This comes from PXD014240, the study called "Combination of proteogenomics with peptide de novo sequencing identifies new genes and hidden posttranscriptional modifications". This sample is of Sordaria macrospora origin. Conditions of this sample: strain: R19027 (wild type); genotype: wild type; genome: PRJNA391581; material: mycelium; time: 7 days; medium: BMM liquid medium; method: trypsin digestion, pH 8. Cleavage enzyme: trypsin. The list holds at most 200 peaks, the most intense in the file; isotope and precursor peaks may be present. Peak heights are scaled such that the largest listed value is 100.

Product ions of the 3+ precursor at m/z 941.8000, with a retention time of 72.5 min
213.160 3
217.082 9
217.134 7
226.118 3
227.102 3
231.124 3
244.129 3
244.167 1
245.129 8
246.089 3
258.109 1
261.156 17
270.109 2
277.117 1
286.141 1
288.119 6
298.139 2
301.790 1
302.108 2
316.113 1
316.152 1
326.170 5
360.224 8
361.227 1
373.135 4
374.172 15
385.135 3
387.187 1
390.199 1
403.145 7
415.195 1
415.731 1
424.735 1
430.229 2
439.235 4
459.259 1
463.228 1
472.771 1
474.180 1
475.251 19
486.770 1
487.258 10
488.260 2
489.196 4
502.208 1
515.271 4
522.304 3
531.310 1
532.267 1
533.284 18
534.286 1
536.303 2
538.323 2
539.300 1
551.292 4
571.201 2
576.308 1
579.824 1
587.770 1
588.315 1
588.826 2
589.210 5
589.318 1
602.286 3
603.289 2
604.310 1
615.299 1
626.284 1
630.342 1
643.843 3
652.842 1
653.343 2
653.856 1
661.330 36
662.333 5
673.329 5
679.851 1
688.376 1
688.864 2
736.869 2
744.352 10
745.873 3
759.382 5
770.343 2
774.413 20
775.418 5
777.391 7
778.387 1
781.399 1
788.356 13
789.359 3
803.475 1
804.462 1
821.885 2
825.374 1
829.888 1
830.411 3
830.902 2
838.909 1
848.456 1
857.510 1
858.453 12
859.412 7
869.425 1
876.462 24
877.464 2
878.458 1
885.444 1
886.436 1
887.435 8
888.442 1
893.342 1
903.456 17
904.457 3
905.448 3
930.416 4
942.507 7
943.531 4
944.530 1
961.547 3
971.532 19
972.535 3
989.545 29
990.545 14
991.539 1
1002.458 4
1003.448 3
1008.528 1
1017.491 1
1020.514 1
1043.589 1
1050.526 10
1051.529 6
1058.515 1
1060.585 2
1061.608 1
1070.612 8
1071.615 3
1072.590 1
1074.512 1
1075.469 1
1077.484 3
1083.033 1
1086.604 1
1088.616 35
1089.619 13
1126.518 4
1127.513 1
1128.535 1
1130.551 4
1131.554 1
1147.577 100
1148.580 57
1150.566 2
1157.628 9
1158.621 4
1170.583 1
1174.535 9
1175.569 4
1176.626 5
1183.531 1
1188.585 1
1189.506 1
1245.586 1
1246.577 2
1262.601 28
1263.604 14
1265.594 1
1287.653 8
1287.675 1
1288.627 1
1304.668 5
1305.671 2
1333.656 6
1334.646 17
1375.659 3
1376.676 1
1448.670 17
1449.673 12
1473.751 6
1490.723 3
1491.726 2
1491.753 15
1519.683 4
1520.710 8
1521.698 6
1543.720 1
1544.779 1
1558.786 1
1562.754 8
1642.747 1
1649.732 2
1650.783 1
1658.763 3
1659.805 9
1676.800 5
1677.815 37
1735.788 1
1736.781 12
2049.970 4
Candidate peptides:
#1 EGVKHPEVLVSEADADPFEIWDVNK, probability 0.99
Formula: C127H191N31O42
Calculated monoisotopic mass: 2822.3763 Da
Backbone bonds with an ion: 19 of 24
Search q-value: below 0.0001
Species: Sordaria macrospora
Assigned peaks: y2 = 261.156 | y3 = 360.224 | y4 = 475.251 | y5 = 661.330 | y6 = 774.413 | y7 = 903.456 | y8 = 1050.526 | y9 = 1147.577 | y10 = 1262.601 | y11 = 1333.656 | y12 = 1448.670 | y13 = 1519.683 | y15 = 1735.788 | b3 = 286.141 | b5 = 551.292 | b7 = 777.391 | b8 = 876.462 | b9 = 989.545 | b10 = 1088.616 | b11^2 = 588.315 | b12 = 1304.668 | b12^2 = 652.842 | b14^2 = 745.873 | b15^2 = 781.399 | b16 = 1676.800 | b16^2 = 838.909 | b17^2 = 887.435 | b19 = 2049.970 | y2-NH3 = 244.129 | y7-H2O = 885.444 | y7-NH3 = 886.436 | y9-NH3 = 1130.551 | y10-NH3 = 1245.586 | y20-NH3^2 = 1128.535 | b5-H2O = 533.284 | b6-H2O = 630.342 | b7-H2O = 759.382 | b8-H2O = 858.453 | b9-H2O = 971.532 | b10-H2O = 1070.612 | b10-NH3^2 = 536.303 | b11-H2O = 1157.628 | b12-NH3 = 1287.653 | b12-H2O^2 = 643.843 | b13-NH3^2 = 679.851 | b14-H2O^2 = 736.869 | b15-NH3 = 1544.779 | b16-NH3 = 1659.805 | a8 = 848.456 | a9 = 961.547 | VL internal = 213.160 | SE internal = 217.082 | PF-CO internal = 217.134 | PE internal = 227.102 | PF internal = 245.129 | ADA internal = 258.109 | SEA-H2O internal = 270.109 | FE internal = 277.117 | SEA internal = 288.119 | VSE-H2O internal = 298.139 | EAD internal = 316.113 | VSE internal = 316.152 | PEV internal = 326.170 | ADAD internal = 373.135 | PFE internal = 374.172 | VSEA internal = 387.187 | FEI internal = 390.199 | SEAD internal = 403.145 | IWD internal = 415.195 | HPEV internal = 463.228 | PFEI internal = 487.258 | DPFE internal = 489.196 | PEVLV internal = 538.323 | PFEIW internal = 673.329 | PFEIWD internal = 788.356 | y3+i = 361.227 | PFEI internal+i = 488.260 | b5-H2O+i = 534.286 | y5+i = 662.333 | y6+i = 775.418 | PFEIWD internal+i = 789.359 | b8+i = 877.464 | y7+i = 904.457 | b9-H2O+i = 972.535 | b9+i = 990.545 | y8+i = 1051.529 | b10-H2O+i = 1071.615 | b10+i = 1089.619 | y9-NH3+i = 1131.554 | y9+i = 1148.580 | y10+i = 1263.604 | b12+i = 1305.671 | y12+i = 1449.673